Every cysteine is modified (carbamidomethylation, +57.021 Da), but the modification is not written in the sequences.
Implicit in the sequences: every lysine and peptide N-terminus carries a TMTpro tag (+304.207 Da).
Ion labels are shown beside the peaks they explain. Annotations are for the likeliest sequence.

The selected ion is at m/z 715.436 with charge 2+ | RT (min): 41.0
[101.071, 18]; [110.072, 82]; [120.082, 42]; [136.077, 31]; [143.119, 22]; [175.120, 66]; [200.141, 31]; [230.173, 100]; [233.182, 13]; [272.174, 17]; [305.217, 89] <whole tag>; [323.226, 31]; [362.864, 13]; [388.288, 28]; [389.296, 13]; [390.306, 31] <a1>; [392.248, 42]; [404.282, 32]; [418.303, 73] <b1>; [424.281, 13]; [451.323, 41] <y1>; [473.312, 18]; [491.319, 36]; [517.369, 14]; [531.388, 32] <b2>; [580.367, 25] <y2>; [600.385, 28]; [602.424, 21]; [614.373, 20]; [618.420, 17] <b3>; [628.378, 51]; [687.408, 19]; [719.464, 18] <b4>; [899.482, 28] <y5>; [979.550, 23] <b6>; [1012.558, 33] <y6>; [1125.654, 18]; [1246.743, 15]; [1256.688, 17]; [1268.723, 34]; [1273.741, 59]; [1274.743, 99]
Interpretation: LLSTMEK
Estimated probability: 99%
Intensity explained: 28% | Bond coverage: 6 of 6 | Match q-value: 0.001 | Measured neutral mass: 1428.857 Da | Order taken from the database: none

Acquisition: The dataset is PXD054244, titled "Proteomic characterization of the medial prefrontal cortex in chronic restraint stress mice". The sample derives from Mus musculus. Recorded for this sample: material: medial prefrontal cortex. Proteins were cut into peptides with trypsin. Measurements were performed with Orbitrap Fusion Lumos as the instrument.